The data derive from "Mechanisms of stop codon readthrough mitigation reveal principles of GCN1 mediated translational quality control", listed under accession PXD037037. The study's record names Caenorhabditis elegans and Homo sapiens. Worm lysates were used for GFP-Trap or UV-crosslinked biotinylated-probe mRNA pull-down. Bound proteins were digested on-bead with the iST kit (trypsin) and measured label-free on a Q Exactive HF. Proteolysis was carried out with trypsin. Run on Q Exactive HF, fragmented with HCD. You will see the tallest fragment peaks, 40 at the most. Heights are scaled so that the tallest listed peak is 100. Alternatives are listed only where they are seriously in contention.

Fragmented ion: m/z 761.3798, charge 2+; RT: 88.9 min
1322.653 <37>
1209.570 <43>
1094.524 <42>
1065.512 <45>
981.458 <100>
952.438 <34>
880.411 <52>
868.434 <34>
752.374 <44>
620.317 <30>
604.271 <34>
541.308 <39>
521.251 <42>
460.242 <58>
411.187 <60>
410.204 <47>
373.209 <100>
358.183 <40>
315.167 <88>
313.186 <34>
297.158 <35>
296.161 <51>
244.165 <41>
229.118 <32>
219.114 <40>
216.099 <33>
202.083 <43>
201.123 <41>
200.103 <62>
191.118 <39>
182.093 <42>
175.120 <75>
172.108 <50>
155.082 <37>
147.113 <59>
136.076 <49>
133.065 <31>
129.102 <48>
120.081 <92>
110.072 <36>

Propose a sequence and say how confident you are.
QALDITSTMTSPEK
Probability: 99%

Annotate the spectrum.
147.113 is y_1; 373.209 is y_3; 460.242 is y_4; 880.411 is y_8; 981.458 is y_9; 1209.570 is y_11; 1322.653 is y_12; 200.103 is b_2; 313.186 is b_3; 129.102 is y_1-H2O; 182.093 is b_2-H2O; 296.161 is b_3-NH3; 410.204 is b_4-H2O; 411.187 is b_4-NH3; 172.108 is a_2; 752.374 is precursor-H2O++; 201.123 is internal-LD-CO; 229.118 is internal-LD